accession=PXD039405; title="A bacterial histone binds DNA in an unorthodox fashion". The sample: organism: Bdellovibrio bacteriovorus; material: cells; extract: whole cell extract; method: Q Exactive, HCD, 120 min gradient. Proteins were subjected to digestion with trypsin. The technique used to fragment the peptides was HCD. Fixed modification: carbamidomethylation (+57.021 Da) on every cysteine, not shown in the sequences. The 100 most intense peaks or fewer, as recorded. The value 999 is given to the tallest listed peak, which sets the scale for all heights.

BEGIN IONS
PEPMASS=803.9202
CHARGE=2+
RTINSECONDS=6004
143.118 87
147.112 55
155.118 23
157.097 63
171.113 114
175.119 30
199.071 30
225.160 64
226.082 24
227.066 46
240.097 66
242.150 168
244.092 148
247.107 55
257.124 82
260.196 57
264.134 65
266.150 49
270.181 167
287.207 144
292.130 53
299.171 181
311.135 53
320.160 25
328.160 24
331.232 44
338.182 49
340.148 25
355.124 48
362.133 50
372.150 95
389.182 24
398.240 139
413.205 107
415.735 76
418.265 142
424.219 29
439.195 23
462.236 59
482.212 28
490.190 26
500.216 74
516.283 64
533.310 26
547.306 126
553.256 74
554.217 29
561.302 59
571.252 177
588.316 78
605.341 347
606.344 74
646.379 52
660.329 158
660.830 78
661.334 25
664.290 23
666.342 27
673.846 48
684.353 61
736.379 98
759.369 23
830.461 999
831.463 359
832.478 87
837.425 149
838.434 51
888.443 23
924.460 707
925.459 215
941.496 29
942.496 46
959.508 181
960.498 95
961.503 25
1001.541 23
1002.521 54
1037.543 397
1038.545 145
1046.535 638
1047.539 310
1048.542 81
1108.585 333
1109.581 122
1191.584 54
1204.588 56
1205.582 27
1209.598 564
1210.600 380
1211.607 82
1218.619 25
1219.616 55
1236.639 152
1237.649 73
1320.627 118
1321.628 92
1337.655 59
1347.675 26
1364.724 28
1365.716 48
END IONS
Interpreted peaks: 147.112 y1 +K, 260.196 y2 +L, 331.232 y3 +A, 418.265 y4 +S, 547.306 y5 +E, 646.379 y6 +V, 830.461 y8 +PS, 415.735 y8²⁺, 959.508 y9 +E, 1046.535 y10 +S, 1209.598 y11 +Y, 1337.655 y12 +Q, 157.097 b2 +VG, 270.181 b3 +L, 398.240 b4 +Q, 561.302 b5 +Y, 941.496 y9-H2O, 1191.584 y11-H2O, 1320.627 y12-NH3, 660.329 y12-H2O²⁺, 759.369 b7-H2O, 533.310 a5, 143.118 internal GL-CO, 171.113 internal GL, 242.150 internal LQ, 264.134 internal QY-CO, 292.130 internal QY, 299.171 internal GLQ, 413.205 internal EPSV, 462.236 internal GLQY, 660.830 y12-H2O²⁺ 13C, 661.334 y12-H2O²⁺ 13C2, 831.463 y8 13C, 1047.539 y10 13C, 1048.542 y10 13C2, 1210.600 y11 13C, 1211.607 y11 13C2, 1321.628 y12-NH3 13C
Best hit: VGLQYSEPSVESALK
Confidence in the match: 99%
Mods: none
Molecular formula: C71H115N17O25
Calculated monoisotopic mass: 1605.8250 Da
Explained intensity: 53%
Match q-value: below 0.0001
Protein's organism: Bdellovibrio bacteriovorus
Likely interfering peptide: DQQQAISTMPGIYR (2+, m/z 804.40): 175.119 y1, 244.092 b2, 338.182 y2, 372.150 b3, 605.341 y5, 736.379 y6, 837.425 y7, 924.460 y8, 1037.543 y9, 1108.585 y10, 1236.639 y11